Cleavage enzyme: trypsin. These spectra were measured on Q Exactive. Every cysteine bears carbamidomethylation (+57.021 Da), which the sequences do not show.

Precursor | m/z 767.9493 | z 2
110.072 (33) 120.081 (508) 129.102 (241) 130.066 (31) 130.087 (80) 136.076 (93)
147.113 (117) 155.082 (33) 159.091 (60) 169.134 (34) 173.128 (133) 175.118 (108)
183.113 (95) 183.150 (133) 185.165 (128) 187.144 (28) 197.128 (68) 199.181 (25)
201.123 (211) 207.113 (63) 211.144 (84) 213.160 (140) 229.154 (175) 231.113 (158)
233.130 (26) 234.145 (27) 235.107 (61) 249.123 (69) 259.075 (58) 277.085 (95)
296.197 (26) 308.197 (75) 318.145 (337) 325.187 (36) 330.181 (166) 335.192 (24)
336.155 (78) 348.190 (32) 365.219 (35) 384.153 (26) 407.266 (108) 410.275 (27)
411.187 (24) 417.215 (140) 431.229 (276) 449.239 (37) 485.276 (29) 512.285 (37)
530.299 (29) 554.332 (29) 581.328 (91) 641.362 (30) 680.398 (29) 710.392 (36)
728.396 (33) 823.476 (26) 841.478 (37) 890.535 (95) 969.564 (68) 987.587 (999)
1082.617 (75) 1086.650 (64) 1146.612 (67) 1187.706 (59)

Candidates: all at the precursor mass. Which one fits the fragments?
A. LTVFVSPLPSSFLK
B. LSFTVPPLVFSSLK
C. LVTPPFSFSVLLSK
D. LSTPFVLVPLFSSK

Answer B: LSFTVPPLVFSSLK.

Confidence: near certain
Fragment matches:
y1+: 147.113
y5+: 581.328
y6+: 680.398
y8+: 890.535
y9+: 987.587
y10+: 1086.650
y11+: 1187.706
b2+: 201.123
b3+: 348.190
b4+: 449.239
y1-H2O+: 129.102
y1-NH3+: 130.087
b2-H2O+: 183.113
b3-H2O+: 330.181
b4-H2O+: 431.229
b5-H2O+: 530.299
a2+: 173.128
int(VP-CO): 169.134
int(PL-CO): 183.150
int(LV-CO): 185.165
int(VP): 197.128
int(SF-CO): 207.113
int(PL): 211.144
int(LV): 213.160
int(FT-H2O): 231.113
int(SF): 235.107
int(FT): 249.123
int(PPL): 308.197
int(SFT-H2O): 318.145
int(SFT): 336.155
int(VPPL): 407.266
int(PPLVF): 554.332
int(PPLVFS): 641.362
Imm-F: 120.081